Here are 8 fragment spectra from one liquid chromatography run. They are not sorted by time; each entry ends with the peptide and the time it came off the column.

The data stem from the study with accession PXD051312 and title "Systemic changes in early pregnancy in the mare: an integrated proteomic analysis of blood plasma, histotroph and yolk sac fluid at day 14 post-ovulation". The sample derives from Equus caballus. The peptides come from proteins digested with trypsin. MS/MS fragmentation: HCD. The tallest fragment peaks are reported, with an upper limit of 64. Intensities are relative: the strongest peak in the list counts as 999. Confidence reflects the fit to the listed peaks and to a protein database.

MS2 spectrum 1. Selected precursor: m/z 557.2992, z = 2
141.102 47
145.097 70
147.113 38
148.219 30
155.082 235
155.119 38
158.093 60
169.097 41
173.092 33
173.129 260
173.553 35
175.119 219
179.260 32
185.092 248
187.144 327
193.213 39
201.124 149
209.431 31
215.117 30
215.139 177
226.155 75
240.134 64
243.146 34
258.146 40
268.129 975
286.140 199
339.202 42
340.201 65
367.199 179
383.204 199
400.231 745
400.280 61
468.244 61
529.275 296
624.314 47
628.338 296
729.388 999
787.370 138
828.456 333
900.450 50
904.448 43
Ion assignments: y1 +R 175.12; y4 +PAG 400.23; y5 +E 529.28; y6 +V 628.34; y7 +T 729.39; y8 +V 828.46; b2 +[+42.0106]-AA 185.09; b3 +T 286.14; y1-NH3 158.09; y2-NH3 215.12; y4-NH3 383.20; b3-H2O 268.13; b4-H2O 367.20; b5-H2O 468.24; a3 258.15; internal-PA-CO 141.10; internal-AT-CO 145.10; internal-AT-H2O 155.08; internal-PA 169.10; internal-AT 173.09; internal-TV-CO 173.13; internal-TV 201.12
Best match: [+42.0106]-AATVTVEPAGR, very strong
Retention time: 56.7 min

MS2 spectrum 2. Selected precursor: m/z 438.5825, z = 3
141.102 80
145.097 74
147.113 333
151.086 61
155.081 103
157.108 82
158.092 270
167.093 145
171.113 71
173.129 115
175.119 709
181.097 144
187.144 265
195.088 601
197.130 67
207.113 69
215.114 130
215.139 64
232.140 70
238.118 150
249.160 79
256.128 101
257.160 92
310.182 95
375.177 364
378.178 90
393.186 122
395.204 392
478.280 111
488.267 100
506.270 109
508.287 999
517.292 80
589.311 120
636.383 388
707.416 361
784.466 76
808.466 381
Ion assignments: y1 +R 175.12; y2 +G 232.14; y3 +Y 395.20; y4 +L 508.29; y5 +K 636.38; y6 +A 707.42; y7 +T 808.47; b2 +HG 195.09; b4 +PT 393.19; b5 +I 506.27; y1-H2O 157.11; y1-NH3 158.09; y2-NH3 215.11; y3-NH3 378.18; y5-NH3++ 310.18; b4-H2O 375.18; b5-H2O 488.27; b6-H2O 589.31; a2 167.09; a5 478.28; internal-GP 155.08; internal-TI-CO 187.14; internal-TI-H2O 197.13; internal-TI 215.14; internal-GPT-H2O 238.12; internal-GPT 256.13
Best match: HGPTITAKLYGR, very strong
Retention time: 42.1 min

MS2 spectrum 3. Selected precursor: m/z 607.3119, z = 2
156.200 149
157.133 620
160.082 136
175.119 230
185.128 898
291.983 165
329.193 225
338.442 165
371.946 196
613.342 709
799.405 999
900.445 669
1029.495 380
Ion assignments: y1 +R 175.12; y3 +GP 329.19; y7 613.34; y9 +GE 799.41; y10 +T 900.45; y11 +E 1029.50; b2 +LA 185.13; a2 157.13
Best match: LAETGEGGGLGPR, very strong
Retention time: 40.3 min

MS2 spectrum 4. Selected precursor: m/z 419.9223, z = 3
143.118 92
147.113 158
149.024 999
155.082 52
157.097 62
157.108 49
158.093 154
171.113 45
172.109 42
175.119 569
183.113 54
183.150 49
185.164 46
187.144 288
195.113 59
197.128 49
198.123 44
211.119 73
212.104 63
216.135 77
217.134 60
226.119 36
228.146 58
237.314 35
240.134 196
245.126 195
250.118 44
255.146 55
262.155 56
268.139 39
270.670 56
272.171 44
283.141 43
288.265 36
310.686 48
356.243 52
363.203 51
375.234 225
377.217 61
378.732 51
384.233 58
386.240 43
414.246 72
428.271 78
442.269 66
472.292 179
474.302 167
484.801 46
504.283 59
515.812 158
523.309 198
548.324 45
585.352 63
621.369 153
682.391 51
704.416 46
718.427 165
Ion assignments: y1 +R 175.12; y2 +S 262.16; y3 +I 375.23; y4 +V 474.30; y5 +F 621.37; y6 +P 718.43; y9++ +GVR 515.81; b2 +AR 228.15; b4 +GV 384.23; b5++ +R 270.67; b8++ +PFV 442.27; y1-H2O 157.11; y1-NH3 158.09; y2-NH3 245.13; y10-NH3++ 585.35; b2-NH3 211.12; b3-NH3 268.14; b5-NH3 523.31; b6-NH3++ 310.69; a4 356.24; prec-NH3+++ 414.25; internal-GV 157.10
Best match: ARGVRPFVISR, very strong
Retention time: 44.2 min

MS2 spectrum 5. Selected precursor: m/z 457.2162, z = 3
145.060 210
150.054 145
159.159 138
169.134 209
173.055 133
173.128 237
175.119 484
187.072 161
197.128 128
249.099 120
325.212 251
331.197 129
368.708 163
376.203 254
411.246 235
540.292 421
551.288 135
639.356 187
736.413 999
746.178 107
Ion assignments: y1 +R 175.12; y3 +HV 411.25; y4 +E 540.29; y5 +V 639.36; y6 +P 736.41; y6++ 368.71; b2 +SG 145.06; internal-PV-CO 169.13; internal-GD 173.06; internal-GE 187.07; internal-PV 197.13
Best match: SGDGESTPVEHVR, very strong
Retention time: 27.7 min

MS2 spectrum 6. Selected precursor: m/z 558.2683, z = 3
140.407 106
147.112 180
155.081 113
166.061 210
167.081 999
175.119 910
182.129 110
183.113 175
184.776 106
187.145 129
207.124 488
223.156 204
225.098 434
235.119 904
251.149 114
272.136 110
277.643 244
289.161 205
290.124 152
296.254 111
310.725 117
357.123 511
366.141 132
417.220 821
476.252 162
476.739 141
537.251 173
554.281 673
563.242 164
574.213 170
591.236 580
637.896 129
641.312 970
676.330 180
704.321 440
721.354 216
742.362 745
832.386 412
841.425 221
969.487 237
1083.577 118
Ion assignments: y1 +R 175.12; y2 +N 289.16; y3 +Q 417.22; y4 +H 554.28; y4++ 277.64; y5 +S 641.31; y6 +T 742.36; y7 +V 841.43; y8 +Q 969.49; b3 +[-17.0265]-QMN 357.12; b5 +PH 591.24; b6 +I 704.32; b7 +Q 832.39; y2-NH3 272.14; y4-NH3 537.25; y8-NH3++ 476.74; b5-NH3 574.21; a5 563.24; internal-PH-CO 207.12; internal-HI-CO 223.16; internal-SH 225.10; internal-PH 235.12; internal-HI 251.15
Best match: [-17.0265]-QMNPHIQVTSHQNR, very strong
Retention time: 42.4 min

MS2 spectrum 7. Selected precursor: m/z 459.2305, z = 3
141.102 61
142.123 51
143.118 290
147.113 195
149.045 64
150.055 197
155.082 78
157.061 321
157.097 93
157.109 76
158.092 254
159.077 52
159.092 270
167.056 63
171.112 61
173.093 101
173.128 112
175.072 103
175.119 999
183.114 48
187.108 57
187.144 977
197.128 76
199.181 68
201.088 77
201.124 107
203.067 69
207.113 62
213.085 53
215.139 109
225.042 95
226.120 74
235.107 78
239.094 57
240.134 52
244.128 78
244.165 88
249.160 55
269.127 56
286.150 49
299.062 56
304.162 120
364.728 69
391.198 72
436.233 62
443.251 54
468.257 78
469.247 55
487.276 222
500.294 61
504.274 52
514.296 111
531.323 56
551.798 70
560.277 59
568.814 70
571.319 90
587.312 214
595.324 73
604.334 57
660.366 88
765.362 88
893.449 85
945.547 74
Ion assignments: y1 +R 175.12; y2 +E 304.16; y3 +S 391.20; y4 +L 504.27; y8++ 487.28; y9++ +E 551.80; y10++ +A 587.31; b2 +SD 203.07; y1-H2O 157.11; y1-NH3 158.09; y2-H2O 286.15; y4-NH3++ 244.13; a2 175.07; internal-LLSE 443.25
Best match: SDAEAERLLSER, very strong
Retention time: 51.2 min

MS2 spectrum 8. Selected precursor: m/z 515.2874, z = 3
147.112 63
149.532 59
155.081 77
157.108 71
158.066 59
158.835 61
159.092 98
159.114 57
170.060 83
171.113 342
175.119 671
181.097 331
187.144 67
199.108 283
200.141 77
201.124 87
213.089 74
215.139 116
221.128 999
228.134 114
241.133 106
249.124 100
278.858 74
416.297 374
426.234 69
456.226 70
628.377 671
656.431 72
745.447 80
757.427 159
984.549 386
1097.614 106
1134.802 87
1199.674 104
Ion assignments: y1 +R 175.12; y3 +IK 416.30; y5 +PD 628.38; y6 +E 757.43; y8 +NI 984.55; y9 +I 1097.61; b2 +TF 249.12; y1-H2O 157.11; y3-NH3++ 200.14; a2 221.13; internal-PT-CO 171.11; internal-PT-H2O 181.10; internal-TI-CO 187.14; internal-PT 199.11; internal-PD 213.09; internal-TI 215.14; internal-IN 228.13; internal-PTIN 426.23
Best match: TFPTINIEPDIKR, very strong
Retention time: 77.4 min